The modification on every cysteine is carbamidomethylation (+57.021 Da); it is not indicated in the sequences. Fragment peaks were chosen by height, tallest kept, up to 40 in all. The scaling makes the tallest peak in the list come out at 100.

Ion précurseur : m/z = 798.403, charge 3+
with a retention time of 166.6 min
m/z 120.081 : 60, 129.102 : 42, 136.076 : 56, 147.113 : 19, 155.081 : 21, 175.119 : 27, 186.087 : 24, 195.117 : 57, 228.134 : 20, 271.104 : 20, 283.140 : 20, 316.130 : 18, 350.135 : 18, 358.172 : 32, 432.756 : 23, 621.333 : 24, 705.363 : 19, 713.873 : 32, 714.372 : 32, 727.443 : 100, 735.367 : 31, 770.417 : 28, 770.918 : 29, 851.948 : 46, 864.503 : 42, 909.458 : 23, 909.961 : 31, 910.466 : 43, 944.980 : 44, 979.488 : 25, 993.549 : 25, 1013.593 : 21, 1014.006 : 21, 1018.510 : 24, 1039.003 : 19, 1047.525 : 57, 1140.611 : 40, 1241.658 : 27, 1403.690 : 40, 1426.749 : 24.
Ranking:
* ATQGFADYLNATFEHPTVAIAR, probability 99%
Calculated mass: 2392.1812 Da
Backbone bonds with an ion: 12 of 21
Residues the ladder does not order: A1-G4, N10-A11, P16-A21
Assigned peaks: y1 = 175.119 | y7 = 727.443 | y8 = 864.503 | y8++ = 432.756 | y9 = 993.549 | y10 = 1140.611 | y11 = 1241.658 | y11++ = 621.333 | y13 = 1426.749 | y13++ = 713.873 | y14++ = 770.417 | y15++ = 851.948 | y16++ = 909.458 | y17++ = 944.980 | y18++ = 1018.510 | b4 = 358.172 | y13-NH3++ = 705.363 | b2-H2O = 155.081 | b3-H2O = 283.140 | int. QG = 186.087 | int. LN = 228.134 | int. ADY = 350.135 | immonium F = 120.081 | immonium Y = 136.076 | y13++ M+1 = 714.372 | y14++ M+1 = 770.918 | y16++ M+1 = 909.961 | y16++ M+2 = 910.466

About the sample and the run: Cleaved with trypsin. Instrument: Orbitrap Fusion, HCD.